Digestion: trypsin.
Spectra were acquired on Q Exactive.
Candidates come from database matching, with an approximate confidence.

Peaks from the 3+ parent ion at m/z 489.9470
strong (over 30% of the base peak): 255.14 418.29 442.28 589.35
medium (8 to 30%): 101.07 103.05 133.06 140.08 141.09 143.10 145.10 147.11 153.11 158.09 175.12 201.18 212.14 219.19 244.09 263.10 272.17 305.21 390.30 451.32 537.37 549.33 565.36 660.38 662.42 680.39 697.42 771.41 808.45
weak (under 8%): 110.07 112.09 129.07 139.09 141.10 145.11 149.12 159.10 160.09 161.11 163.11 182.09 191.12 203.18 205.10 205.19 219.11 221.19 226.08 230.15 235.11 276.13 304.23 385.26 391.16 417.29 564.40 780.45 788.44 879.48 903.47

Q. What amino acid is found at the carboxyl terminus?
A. Residue: arginine (R).

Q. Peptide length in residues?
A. Its length is 10 residues.

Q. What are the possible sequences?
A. [iTRAQ8plex]-LFDQAFGLPR, probability 99%

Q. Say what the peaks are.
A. Imm-Q = 101.07, Imm-R-NH3 = 112.09, y1-NH3+ = 158.09, y1+ = 175.12, internal AF-CO = 191.12, internal FG = 205.10, internal AF = 219.11, internal FD-CO = 235.11, internal DQ = 244.09, y2-NH3+ = 255.14, internal FD = 263.10, y2+ = 272.17, internal AFG = 276.13, y3+ = 385.26, a1+ = 390.30, internal FDQ = 391.16, b1+ = 418.29, y4+ = 442.28, a2+ = 537.37, b2+ = 565.36, y5+ = 589.35, y6+ = 660.38, b3+ = 680.39, y7-NH3+ = 771.41, a4+ = 780.45, y7+ = 788.44, b4+ = 808.45, b5+ = 879.48, y8+ = 903.47

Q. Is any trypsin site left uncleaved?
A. It has none.

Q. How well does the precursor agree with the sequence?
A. The computed m/z is 489.9469; the error is therefore +0.2 ppm.

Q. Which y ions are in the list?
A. y1, y2, y3, y4, y5, y6, y7 and y8.

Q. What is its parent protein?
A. Heat shock protein beta-1 (HSPB1, P04792), residues 28 to 37.